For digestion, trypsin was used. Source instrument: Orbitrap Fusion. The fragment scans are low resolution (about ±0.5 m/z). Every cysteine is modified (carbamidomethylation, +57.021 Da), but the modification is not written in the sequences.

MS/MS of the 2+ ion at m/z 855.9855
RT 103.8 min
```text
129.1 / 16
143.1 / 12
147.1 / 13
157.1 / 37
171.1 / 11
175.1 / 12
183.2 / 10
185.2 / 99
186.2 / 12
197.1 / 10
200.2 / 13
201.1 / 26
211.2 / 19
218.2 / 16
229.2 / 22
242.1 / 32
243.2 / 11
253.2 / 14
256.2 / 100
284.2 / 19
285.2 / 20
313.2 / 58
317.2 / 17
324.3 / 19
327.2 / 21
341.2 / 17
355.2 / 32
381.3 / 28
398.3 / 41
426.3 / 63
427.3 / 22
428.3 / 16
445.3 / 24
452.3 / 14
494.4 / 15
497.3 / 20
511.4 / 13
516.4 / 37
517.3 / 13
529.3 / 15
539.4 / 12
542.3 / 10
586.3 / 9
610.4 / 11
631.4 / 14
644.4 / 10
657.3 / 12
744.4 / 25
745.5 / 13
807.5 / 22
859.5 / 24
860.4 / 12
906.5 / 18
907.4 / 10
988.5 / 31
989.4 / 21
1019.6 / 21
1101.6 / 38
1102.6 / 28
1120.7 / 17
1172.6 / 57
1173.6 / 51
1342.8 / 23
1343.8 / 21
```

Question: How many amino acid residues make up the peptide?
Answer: 17 residues long.

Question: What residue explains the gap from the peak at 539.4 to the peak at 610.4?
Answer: The gap equals 71.0 and corresponds to alanine (A), which has a residue mass of 71.0.

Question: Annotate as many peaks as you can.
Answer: 256.2 (b3), 185.2 (b2), 426.3 (b5), 1172.6 (y11), 1173.6 (y11 13C), 398.3 (a5), 1101.6 (y10), 157.1 (a2), 516.4 (y5), 988.5 (y9), 1102.6 (y10 13C), 201.1 (y2-NH3), 744.4 (y7), 445.3 (y4), 859.5 (y8), 1342.8 (y13), 1343.8 (y13 13C), 989.4 (y9 13C), 341.2 (a4), 317.2 (y3), 129.1 (y1-H2O), 218.2 (y2), 631.4 (y6), 200.2 (y2-H2O), 745.5 (y7 13C), 511.4 (a6), 517.3 (y5 13C), 147.1 (y1), 539.4 (b6), 860.4 (y8 13C), 610.4 (b7)

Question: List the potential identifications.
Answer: LAALGIALEDLDAQVAK [99%]

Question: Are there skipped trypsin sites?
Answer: No.

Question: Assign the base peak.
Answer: The signal at m/z 256.2 corresponds to b3, namely the first 3 residues (LAA), charge 1+.